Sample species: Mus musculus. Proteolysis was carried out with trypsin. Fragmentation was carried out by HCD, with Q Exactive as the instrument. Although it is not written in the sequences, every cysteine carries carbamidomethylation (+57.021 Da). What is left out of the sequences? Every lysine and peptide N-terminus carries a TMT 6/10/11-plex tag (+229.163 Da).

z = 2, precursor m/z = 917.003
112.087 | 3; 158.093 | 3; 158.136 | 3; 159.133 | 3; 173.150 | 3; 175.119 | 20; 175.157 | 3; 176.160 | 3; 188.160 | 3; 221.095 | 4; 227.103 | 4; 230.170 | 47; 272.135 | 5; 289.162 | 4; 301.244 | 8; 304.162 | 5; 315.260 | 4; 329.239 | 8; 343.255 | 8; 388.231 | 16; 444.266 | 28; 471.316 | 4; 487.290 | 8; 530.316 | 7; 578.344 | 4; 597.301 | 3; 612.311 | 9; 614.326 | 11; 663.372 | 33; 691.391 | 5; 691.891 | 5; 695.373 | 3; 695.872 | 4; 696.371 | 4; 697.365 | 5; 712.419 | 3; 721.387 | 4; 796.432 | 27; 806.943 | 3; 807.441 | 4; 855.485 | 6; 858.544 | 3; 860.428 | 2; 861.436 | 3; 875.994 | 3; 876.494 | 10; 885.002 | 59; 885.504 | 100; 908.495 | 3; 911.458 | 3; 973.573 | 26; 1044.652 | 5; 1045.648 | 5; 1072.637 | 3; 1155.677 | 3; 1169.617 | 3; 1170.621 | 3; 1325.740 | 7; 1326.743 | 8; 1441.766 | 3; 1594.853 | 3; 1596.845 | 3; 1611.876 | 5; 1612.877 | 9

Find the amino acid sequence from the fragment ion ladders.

From precursor m/z 917.003 and charge 2+, the neutral mass comes to 1831.991 Da.

Series: y; read from: C-terminus; start: water plus a proton (19.018):
y1 175.119: +156.101 = R
y2 289.162: +114.043 = N
y3 388.231: +99.069 = V
y5 614.326: +226.095 = tentatively E + P, order unknown
y7 860.428: +246.102 = tentatively M(+15.99) + V, order unknown
Last y -> MH+ (whole peptide): 972.57 = a gap (residues unknown)

The b ladder begins at 1.007 (a proton) and is read from the N-terminus:
b1 329.239: +328.232 = V with the terminal +229.16
b2 444.266: +115.027 = D
b4 858.544: +414.278 = tentatively G + K(+229.16), order unknown
b5 973.573: +115.029 = D
b6 1072.637: +99.064 = V

The complement of y 614.326 lies 147.04 from b 1072.637: M(+15.99)

These steps get as far as VD(414.278 Da)DVM(ox)(226.095 Da)VNR, leaving the gaps open.

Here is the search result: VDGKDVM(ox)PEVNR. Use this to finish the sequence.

The gap of 414.278 is GK(tmt), calculated 414.279.
The gap of 226.095 is PE, calculated 226.095.
The whole peptide comes to 1831.987 Da, against 1831.991 measured.

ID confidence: 0.99
Matched peaks: immonium R-NH3 at 112.087 | y1-NH3 at 158.093 | y1 at 175.119 | tag ion at 230.170 | y2-NH3 at 272.135 | y2 at 289.162 | a1 at 301.244 | b1 at 329.239 | y3 at 388.231 | b2 at 444.266 | int. DGK at 530.316 | y5-NH3 at 597.301 | y5 at 614.326 | y10-CH4SO²⁺ at 663.372 | y10²⁺ at 695.373 | y10²⁺ 13C at 695.872 | y10²⁺ 13C2 at 696.371 | y6-CH4SO at 697.365 | y7-CH4SO at 796.432 | b4 at 858.544 | y7 at 860.428 | y7 13C at 861.436 | parent-CH4SO²⁺ at 885.002 | parent-CH4SO²⁺ 13C at 885.504 | parent-NH3²⁺ at 908.495 | y8-CH4SO at 911.458 | b5 at 973.573 | a6 at 1044.652 | a6 13C at 1045.648 | b6 at 1072.637 | b7-CH4SO at 1155.677 | y10-CH4SO at 1325.740 | y10-CH4SO 13C at 1326.743